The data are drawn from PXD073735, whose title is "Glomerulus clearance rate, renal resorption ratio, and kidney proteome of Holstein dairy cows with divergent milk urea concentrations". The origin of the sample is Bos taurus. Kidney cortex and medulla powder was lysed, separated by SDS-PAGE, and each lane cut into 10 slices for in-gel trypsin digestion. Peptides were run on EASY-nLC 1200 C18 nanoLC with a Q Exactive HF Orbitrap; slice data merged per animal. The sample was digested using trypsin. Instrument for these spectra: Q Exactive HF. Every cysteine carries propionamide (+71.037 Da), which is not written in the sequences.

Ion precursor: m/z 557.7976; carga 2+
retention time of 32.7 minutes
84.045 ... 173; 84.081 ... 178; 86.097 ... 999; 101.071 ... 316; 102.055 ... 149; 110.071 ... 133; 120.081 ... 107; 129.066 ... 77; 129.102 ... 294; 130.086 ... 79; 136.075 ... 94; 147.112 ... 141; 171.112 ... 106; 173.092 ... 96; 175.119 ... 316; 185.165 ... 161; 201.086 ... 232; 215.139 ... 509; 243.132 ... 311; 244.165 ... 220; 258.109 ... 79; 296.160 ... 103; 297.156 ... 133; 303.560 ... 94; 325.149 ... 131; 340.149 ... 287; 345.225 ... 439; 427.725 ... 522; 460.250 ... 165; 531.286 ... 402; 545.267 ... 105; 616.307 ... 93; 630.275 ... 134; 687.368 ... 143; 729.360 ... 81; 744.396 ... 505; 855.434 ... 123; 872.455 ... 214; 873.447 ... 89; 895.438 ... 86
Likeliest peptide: LEQGGVADGLR
Certainty: 99%
Formula: C46H79N15O17
Bonds covered: 7 of 10
Source protein: Spliceosome associated factor 1, recruiter of U4/U6.U5 tri-snRNP (SART1, F1MZ21)
Position in protein: 351-361
Taxon: Bos taurus
Order taken from the database: L1-E2, G5-V6, G9-L10
Fragment annotation:
E-H2O immonium 84.045
L/I immonium 86.097
Q immonium 101.071
E immonium 102.055
int. VA 171.112
y1+ 175.119
a2+ 215.139
b2+ 243.132
int. EQ 258.109
y3+ 345.225
y9-H2O++ 427.725
y4+ 460.250
y5+ 531.286
y7+ 687.368
y8+ 744.396
y9-NH3+ 855.434
y9+ 872.455